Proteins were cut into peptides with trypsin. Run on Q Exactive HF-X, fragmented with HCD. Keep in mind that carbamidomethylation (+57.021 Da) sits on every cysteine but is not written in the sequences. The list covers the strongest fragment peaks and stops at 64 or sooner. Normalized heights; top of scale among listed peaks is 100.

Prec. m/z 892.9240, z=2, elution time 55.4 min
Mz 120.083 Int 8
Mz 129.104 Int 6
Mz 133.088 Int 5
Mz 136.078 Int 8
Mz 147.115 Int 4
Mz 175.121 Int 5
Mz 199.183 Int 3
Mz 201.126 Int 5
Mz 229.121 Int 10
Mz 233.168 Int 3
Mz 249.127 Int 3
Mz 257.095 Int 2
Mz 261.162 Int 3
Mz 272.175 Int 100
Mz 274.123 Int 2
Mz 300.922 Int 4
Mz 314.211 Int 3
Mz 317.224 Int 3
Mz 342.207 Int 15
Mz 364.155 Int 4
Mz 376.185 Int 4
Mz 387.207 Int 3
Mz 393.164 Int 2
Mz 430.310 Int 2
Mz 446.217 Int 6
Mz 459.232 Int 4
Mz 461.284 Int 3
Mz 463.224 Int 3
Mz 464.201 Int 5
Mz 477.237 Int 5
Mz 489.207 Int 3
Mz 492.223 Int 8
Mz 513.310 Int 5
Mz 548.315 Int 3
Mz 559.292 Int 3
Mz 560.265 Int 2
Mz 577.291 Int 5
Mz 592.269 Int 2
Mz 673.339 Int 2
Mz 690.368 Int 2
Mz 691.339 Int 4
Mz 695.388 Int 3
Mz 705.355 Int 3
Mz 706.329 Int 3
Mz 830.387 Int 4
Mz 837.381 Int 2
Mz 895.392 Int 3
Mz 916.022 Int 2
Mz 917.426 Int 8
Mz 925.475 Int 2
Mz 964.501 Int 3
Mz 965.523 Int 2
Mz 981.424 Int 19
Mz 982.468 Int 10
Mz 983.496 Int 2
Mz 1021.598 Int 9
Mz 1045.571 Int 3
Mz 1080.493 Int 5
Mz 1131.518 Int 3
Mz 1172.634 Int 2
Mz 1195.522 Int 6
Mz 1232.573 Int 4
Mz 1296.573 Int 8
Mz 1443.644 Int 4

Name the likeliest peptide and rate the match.
1. IDIFTDVSGMM(ox)TADPR	0.95

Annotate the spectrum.
immonium F = 120.08, y1 = 175.12, a2 = 201.13, b2 = 229.12, int IF-CO = 233.17, int FT = 249.13, int IF = 261.16, y2 = 272.18, a3 = 314.21, b3 = 342.21, int FTD = 364.16, y3 = 387.21, int FTDV = 463.22, y5 = 559.29, b6 = 705.36, y6 = 706.33, y9-CH4SO = 917.43, y9 = 981.42, y10 = 1080.49, y11 = 1195.52, y12-CH4SO = 1232.57, y12 = 1296.57, y13 = 1443.64

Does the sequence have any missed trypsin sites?
It has none.

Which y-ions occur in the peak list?
y1, y2, y3, y5, y6, y9, y10, y11, y12 and y13.